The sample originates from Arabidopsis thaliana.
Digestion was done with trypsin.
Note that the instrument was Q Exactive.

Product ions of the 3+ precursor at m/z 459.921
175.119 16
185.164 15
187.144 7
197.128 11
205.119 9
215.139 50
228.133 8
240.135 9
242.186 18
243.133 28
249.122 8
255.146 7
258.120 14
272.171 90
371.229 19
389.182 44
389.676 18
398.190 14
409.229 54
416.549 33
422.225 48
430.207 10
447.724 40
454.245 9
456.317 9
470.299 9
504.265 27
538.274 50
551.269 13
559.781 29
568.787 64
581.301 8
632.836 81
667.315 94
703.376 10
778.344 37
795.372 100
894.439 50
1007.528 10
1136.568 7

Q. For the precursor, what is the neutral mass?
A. Computed: 1376.741 Da. Method: (m/z − 1.00728) × 3.

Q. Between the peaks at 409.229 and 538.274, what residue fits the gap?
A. A difference of 129.045 is observed; it matches glutamate (E), residue mass 129.043.

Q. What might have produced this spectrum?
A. LKELVQEEHPR, 0.99

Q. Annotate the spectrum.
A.
y1	175.119
y2	272.171
y3	409.229
y3(2+)	205.119
y4	538.274
y5	667.315
y6	795.372
y6(2+)	398.190
y7	894.439
y7(2+)	447.724
y8	1007.528
y8(2+)	504.265
y9	1136.568
y9(2+)	568.787
y10(2+)	632.836
y10(3+)	422.225
b2	242.186
b3	371.229
y2-NH3	255.146
y6-NH3	778.344
y6-H2O(2+)	389.182
y6-NH3(2+)	389.676
y9-H2O(2+)	559.781
precursor-NH3(3+)	454.245
internal EL-CO	215.139
internal VQ	228.133
internal EL	243.133
internal KELV	470.299